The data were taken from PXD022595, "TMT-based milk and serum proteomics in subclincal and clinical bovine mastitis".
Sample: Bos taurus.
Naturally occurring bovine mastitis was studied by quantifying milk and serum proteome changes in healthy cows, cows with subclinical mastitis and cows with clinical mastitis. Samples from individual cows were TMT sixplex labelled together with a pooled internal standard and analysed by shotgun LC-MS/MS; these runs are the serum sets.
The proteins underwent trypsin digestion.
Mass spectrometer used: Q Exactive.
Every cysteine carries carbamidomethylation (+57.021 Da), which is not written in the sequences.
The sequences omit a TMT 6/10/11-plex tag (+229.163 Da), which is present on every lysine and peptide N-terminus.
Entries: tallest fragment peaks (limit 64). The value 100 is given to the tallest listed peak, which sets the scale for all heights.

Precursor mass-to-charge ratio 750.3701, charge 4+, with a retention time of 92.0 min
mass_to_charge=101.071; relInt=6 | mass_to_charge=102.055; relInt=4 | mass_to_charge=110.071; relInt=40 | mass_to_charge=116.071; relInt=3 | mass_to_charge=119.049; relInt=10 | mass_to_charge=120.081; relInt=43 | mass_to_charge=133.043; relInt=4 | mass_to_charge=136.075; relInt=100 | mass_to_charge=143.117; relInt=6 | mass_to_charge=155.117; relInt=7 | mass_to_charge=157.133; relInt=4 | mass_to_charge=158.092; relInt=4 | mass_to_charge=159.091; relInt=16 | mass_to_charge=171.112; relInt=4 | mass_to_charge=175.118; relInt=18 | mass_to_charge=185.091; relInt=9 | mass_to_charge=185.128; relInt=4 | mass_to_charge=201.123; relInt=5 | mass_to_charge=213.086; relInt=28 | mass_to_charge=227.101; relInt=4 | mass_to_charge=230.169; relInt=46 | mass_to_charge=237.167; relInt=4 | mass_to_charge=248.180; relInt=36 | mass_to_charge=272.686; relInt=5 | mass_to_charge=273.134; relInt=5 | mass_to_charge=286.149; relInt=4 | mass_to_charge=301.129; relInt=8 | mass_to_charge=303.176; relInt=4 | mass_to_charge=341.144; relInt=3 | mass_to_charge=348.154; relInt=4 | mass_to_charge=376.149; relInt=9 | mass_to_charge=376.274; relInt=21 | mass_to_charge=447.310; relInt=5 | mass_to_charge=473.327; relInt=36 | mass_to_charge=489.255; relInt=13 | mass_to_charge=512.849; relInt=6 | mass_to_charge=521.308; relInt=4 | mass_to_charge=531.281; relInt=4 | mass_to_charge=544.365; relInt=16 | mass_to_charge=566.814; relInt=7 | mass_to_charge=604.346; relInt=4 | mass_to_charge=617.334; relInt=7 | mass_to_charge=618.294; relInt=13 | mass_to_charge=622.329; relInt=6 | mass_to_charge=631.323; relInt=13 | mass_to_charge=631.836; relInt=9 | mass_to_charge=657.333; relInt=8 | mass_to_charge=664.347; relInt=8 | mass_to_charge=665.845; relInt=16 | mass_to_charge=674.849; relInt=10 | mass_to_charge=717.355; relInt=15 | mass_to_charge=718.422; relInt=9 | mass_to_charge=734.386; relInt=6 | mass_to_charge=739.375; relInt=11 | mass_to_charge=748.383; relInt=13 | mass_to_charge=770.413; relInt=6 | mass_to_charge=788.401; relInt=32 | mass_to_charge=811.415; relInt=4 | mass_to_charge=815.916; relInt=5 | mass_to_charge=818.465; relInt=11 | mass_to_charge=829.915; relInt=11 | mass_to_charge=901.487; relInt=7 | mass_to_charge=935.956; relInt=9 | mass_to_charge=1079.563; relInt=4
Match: STVSLTCM(ox)VTSFYPDYIAVEWQR
Assignment confidence: strong
Mods: oxidation on M8
Matched intensity: 41%
Bonds covered: 7 of 22
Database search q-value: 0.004
Species: Bos taurus
Precursor neutral mass: 2997.451 Da
Interpreted peaks: y1 = 175.118 | y2 = 303.176 | y3 = 489.255 | y4 = 618.294 | y6 = 788.401 | y7 = 901.487 | b4 = 604.346 | y1-NH3 = 158.092 | y2-NH3 = 286.149 | internal M(ox)VT = 348.154 | internal YPD = 376.149 | immonium Q = 101.071 | immonium E = 102.055 | immonium F = 120.081 | immonium C(cam) = 133.043 | immonium Y = 136.075 | immonium W = 159.091 | cleaved tag = 230.169